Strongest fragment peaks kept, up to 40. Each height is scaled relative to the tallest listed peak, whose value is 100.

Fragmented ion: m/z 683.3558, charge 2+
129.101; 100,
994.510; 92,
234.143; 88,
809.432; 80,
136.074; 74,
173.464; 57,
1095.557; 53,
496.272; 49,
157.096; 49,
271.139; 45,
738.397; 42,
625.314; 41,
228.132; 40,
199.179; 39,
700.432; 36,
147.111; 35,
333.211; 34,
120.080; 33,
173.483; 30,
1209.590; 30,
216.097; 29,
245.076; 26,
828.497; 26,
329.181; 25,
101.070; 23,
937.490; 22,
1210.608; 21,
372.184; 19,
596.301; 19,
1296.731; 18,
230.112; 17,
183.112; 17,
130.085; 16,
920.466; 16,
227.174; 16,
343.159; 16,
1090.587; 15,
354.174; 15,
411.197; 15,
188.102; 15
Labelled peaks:
- y1, 147.111
- y2, 234.143
- y3, 333.211
- y4, 496.272
- y5, 625.314
- y6, 738.397
- y7, 809.432
- y8, 937.490
- y9, 994.510
- y10, 1095.557
- y11, 1209.590
- b1, 157.096
- b2, 271.139
- b3, 372.184
- y1-NH3, 130.085
- y8-NH3, 920.466
- y11-H2O(2+), 596.301
- b3-H2O, 354.174
- b4-H2O, 411.197
- a1, 129.101
- internal NT-CO, 188.102
- internal NT, 216.097
- imm(Q), 101.070
- imm(Y), 136.074
Putative peptide: (+43.01)-LNTGQALEYVSK
Probability: 90%
Modified residues: carbamylation on the N-terminus
Formula: C59H96N16O21
Theoretical neutral mass: 1364.6936 Da
Measured neutral mass: 1364.697 Da
Order not shown by the fragments: none

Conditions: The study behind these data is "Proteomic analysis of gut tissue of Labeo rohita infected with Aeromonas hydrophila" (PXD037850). Biological source: Labeo rohita. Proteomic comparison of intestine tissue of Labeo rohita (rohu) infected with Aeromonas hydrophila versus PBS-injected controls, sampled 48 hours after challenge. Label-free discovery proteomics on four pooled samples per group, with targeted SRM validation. Experimental condition: material: intestine tissue; treatment: vehicle (PBS injection); time: 48 hours post infection. The protease used was trypsin. MS2 spectra: HCD, acquired on Orbitrap Fusion.